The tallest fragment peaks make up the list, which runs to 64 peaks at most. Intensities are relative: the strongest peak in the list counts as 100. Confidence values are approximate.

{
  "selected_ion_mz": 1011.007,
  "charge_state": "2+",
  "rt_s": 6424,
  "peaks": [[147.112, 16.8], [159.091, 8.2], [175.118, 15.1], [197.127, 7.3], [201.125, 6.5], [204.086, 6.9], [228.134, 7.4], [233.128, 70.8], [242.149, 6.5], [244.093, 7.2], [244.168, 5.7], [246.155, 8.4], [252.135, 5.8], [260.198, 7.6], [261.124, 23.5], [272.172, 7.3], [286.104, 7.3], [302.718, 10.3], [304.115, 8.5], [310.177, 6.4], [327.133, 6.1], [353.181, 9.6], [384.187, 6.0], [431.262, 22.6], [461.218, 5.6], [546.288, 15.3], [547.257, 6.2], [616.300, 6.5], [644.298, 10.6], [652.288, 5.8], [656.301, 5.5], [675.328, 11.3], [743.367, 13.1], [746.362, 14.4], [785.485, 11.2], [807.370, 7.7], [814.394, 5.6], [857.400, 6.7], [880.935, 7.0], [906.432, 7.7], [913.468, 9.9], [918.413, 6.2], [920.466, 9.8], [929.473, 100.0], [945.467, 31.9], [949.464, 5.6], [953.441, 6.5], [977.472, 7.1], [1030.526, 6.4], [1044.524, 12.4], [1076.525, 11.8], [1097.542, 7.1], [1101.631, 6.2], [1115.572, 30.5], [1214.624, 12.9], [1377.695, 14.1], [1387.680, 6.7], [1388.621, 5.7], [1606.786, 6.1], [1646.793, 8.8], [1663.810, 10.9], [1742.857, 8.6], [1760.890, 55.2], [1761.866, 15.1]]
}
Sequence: YPPGTQYVAVAQAEDGNLK [confident]
Modified residues: none
Explained intensity: 71%
Bond coverage: 15 of 18
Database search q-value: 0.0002
From protein: ATP-dependent RNA helicase DDX1 (CELE_Y55F3BR.1, Q9N341)
Location: 249-267
Annotated peaks:
- y1, 147.112
- internal-NL, 228.134
- a2, 233.128
- internal-AVA, 242.149
- internal-PPG, 252.135
- y2, 260.198
- b2, 261.124
- internal-PPGT, 353.181
- internal-PGTQ, 384.187
- y4, 431.262
- y5, 546.288
- b6, 644.298
- y6, 675.328
- y7, 746.362
- b7, 807.370
- y8-NH3, 857.400
- y17^2, 880.935
- b8, 906.432
- y18-H2O^2, 920.466
- y18^2, 929.473
- y9, 945.467
- b9, 977.472
- y10, 1044.524
- b10, 1076.525
- y11-H2O, 1097.542
- y11, 1115.572
- y12, 1214.624
- y13, 1377.695
- y15, 1606.786
- y16-NH3, 1646.793
- y16, 1663.810
- y17-H2O, 1742.857
- y17, 1760.890

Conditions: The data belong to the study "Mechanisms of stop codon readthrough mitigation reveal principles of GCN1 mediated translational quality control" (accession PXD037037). The study's record names Caenorhabditis elegans and Homo sapiens. Proteolytic enzyme: trypsin. Data were collected with HCD fragmentation on Q Exactive HF.